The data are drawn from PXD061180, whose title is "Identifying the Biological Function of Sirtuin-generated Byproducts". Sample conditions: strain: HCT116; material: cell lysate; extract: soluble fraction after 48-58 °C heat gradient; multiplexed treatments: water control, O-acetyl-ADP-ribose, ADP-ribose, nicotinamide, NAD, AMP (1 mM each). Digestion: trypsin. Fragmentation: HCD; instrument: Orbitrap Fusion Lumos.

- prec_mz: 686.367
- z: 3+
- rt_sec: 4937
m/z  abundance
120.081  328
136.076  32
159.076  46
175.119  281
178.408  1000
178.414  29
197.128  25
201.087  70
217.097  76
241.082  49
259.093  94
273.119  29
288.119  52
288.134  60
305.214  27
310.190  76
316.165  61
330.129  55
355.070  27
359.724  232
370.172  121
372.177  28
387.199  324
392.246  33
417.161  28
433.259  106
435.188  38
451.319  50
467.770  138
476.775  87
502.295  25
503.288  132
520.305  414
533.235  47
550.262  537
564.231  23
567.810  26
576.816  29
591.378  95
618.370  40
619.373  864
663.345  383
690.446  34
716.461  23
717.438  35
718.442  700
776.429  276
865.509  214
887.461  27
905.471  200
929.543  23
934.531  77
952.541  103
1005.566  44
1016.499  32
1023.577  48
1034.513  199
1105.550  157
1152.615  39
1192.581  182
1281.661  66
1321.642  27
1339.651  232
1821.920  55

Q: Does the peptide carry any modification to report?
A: Yes, report a TMTpro tag on the N-terminus.

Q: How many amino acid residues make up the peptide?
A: Length: 15 residues.

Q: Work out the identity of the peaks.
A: 175.119 y1 +R, 387.199 y3 +PD, 550.262 y4 +Y, 663.345 y5 +I, 776.429 y6 +L, 905.471 y7 +E, 1034.513 y8 +E, 1105.550 y9 +A, 1192.581 y10 +S, 1339.651 y11 +F, 392.246 b1 +(+304.21)-S, 520.305 b2 +Q, 619.373 b3 +V, 718.442 b4 +V, 865.509 b5 +F, 952.541 b6 +S, 1023.577 b7 +A, 1152.615 b8 +E, 1281.661 b9 +E, 273.119 y2-NH3, 370.172 y3-NH3, 533.235 y4-NH3, 887.461 y7-H2O, 1016.499 y8-H2O, 1321.642 y11-H2O, 502.295 b2-H2O, 934.531 b6-H2O, 1005.566 b7-H2O, 591.378 a3, 690.446 a4, 159.076 SA internal, 201.087 AE internal, 241.082 EE-H2O internal, 259.093 EE internal, 288.119 SAE internal, 330.129 AEE internal, 372.177 EEL internal, 417.161 SAEE internal, 435.188 FSAE internal, 120.081 F immonium, 136.076 Y immonium, 305.214 tag ion

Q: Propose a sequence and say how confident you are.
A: (+304.21)-SQVVFSAEELIYPDR (firm)

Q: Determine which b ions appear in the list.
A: b1, b2, b3, b4, b5, b6, b7, b8 and b9.

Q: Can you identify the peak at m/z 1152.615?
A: The annotation at m/z 1152.615 is b8, which stands for the first 8 residues (SQVVFSAE), charge 1+.